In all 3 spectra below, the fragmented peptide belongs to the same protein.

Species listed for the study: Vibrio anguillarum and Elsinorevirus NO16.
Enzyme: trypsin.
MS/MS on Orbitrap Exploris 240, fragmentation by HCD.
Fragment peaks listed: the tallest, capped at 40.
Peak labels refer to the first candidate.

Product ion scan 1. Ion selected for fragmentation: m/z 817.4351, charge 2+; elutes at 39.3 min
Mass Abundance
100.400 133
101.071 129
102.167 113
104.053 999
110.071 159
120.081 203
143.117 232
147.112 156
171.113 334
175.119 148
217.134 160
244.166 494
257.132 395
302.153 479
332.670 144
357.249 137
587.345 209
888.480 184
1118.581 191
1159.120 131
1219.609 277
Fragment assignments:
y(1) 147.112
y(2) 244.166
y(3) 357.249
y(5) 587.345
y(8) 888.480
y(10) 1118.581
y(11) 1219.609
b(2) 171.113
b(3) 302.153
a(2) 143.117
imm(M) 104.053
Assignment: GLMITTEAMVTELPK
Chance of being right: 0.99

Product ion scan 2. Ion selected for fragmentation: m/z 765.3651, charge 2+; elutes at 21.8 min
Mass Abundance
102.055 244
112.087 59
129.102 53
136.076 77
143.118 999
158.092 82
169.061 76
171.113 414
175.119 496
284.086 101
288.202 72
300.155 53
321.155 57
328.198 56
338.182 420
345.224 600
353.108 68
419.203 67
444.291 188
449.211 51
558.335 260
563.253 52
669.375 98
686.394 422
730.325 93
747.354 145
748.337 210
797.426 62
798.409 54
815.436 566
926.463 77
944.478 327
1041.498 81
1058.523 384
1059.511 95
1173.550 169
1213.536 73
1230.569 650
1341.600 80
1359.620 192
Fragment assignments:
y(1) 175.119
y(2) 288.202
y(3) 345.224
y(4) 444.291
y(5) 558.335
y(6) 686.394
y(7) 815.436
y(8) 944.478
y(9) 1058.523
y(10) 1173.550
y(11) 1230.569
y(12) 1359.620
b(2) 171.113
b(3) 300.155
y(1)-17 158.092
y(3)-17 328.198
y(7)-18 797.426
y(7)-17 798.409
y(8)-18 926.463
y(9)-17 1041.498
y(11)-17 1213.536
y(12)-18 1341.600
a(2) 143.118
imm(E) 102.055
imm(R-17) 112.087
Assignment: GLEGDNEEQNVGIR
Chance of being right: 0.99

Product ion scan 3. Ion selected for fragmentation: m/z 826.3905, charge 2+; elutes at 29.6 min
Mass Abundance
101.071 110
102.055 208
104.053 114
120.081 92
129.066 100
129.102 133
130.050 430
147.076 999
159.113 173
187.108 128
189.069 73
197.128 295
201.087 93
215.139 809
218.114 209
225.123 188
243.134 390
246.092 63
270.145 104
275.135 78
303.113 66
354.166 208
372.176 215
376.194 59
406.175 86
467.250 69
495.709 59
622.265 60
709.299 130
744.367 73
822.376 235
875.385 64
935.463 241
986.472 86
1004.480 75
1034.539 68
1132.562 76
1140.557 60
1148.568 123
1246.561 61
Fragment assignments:
y(1) 147.076
y(2) 218.114
y(3) 275.135
y(4) 406.175
b(2) 243.134
b(3) 372.176
y(1)-18 129.066
y(1)-17 130.050
y(2)-17 201.087
b(2)-18 225.123
b(3)-18 354.166
b(4)-18 467.250
a(1) 102.055
a(2) 215.139
MG internal 189.069
NM internal 246.092
NMG internal 303.113
imm(Q) 101.071
imm(M) 104.053
imm(F) 120.081
Assignment: EIELEDKFQNMGAQ
Chance of being right: 0.90

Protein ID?
Chaperonin GroEL (groL, A0ABD4KMS5, Vibrio anguillarum).

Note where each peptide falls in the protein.
EIELEDKFQNMGAQ (59-72), GLEGDNEEQNVGIR (428-441), GLMITTEAMVTELPK (512-526).

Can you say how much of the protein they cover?
That is 43 of 544 residues, so 8%.